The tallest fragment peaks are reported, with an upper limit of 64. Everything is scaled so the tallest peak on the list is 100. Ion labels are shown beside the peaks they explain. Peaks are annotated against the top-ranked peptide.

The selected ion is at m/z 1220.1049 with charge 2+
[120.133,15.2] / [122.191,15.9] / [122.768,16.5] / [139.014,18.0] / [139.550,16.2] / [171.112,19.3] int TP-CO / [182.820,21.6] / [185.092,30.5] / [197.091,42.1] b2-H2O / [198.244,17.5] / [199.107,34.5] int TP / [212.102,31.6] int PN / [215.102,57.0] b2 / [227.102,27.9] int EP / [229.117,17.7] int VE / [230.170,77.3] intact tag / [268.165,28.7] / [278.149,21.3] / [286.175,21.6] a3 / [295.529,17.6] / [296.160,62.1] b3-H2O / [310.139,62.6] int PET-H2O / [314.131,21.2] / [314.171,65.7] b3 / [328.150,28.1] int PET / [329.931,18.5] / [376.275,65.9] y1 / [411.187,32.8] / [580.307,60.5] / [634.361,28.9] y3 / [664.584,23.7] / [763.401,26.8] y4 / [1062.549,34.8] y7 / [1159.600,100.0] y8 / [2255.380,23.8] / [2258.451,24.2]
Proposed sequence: [Acetyl]-ATVEPETTPTPNPPTTEEEK[TMT6plex] - 90%
Modifications: acetylation on the N-terminus and a TMT 6/10/11-plex tag on K20; Molecular formula: C102[13C]4H168N23[15N]O41; Monoisotopic mass: 2438.1903 Da; Error: +2.0 ppm; Intensity explained: 65%; Bond coverage: 7 of 19; Stretches of unproven order: A1-T2, E4-N12, P14-T16

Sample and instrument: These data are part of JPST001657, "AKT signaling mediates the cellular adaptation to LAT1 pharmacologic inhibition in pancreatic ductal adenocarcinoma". The biological source of the sample is Homo sapiens. The sample: strain: MIA PaCa-2; material: cells. The protease here was trypsin. Instrument of acquisition: Q Exactive.